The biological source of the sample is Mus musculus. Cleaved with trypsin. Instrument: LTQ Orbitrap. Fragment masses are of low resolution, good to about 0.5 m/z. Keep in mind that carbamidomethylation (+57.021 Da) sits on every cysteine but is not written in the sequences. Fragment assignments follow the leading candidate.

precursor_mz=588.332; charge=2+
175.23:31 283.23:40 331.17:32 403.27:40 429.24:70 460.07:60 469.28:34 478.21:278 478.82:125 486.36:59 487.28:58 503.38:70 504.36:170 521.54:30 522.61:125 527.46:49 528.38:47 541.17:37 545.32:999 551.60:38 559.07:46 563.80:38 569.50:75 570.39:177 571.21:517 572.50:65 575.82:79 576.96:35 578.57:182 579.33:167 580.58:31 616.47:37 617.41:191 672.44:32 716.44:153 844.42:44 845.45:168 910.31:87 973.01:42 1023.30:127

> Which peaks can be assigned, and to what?
403.27 (y3), 504.36 (y4), 617.41 (y5), 716.44 (y6), 845.45 (y7), 522.61 (y9++), 331.17 (b3), 460.07 (b4), 559.07 (b5), 672.44 (b6), 910.31 (b8), 1023.30 (b9), 486.36 (y4-H2O), 478.21 (y8-H2O++), 541.17 (b5-H2O)

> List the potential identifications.
1) MAQEVLTHLK[Label:13C(6)] (prob. 99%)

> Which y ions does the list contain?
y3, y4, y5, y6, y7 and y9.

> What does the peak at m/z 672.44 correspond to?
Assignment for m/z 672.44: b6, i.e. the first 6 residues (MAQEVL), charge 1+.

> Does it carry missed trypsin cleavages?
None present.

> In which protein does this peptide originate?
Exportin-1 (Xpo1, Q6P5F9), residues 45 to 54.